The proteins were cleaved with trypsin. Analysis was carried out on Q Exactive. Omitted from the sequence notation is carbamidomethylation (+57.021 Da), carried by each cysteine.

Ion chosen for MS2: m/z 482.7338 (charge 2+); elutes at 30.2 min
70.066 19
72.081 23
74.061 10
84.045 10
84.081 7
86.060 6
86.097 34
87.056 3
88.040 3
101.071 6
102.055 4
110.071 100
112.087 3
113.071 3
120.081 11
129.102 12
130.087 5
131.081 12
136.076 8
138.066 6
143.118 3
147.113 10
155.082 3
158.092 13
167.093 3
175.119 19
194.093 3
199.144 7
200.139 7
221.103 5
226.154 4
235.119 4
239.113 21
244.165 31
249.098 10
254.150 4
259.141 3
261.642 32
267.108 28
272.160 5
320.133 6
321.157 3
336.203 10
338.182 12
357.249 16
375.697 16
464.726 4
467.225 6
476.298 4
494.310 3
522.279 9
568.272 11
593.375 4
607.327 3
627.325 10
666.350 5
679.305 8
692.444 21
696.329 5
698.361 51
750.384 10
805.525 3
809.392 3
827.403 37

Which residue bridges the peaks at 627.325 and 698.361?
The separation is 71.036, consistent with alanine (A) at residue mass 71.037.

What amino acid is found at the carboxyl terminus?
Arginine (R).

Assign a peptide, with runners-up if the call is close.
HEAGFFTR (99%)

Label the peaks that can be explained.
{"imm(T)": 74.061, "imm(E-H2O)": 84.045, "imm(E)": 102.055, "imm(H)": 110.071, "imm(R-NH3)": 112.087, "imm(F)": 120.081, "y1-NH3": 158.092, "y1": 175.119, "a2": 239.113, "b2-H2O": 249.098, "y2-NH3": 259.141, "b2": 267.108, "b3-H2O": 320.133, "y5": 627.325, "y6": 698.361, "y7-H2O": 809.392, "y7": 827.403}

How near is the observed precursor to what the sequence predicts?
Compared with the calculated m/z (482.7354), the error amounts to -3.3 ppm.

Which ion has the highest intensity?
At m/z 110.071 the ion is imm(H), which denotes the immonium ion of histidine.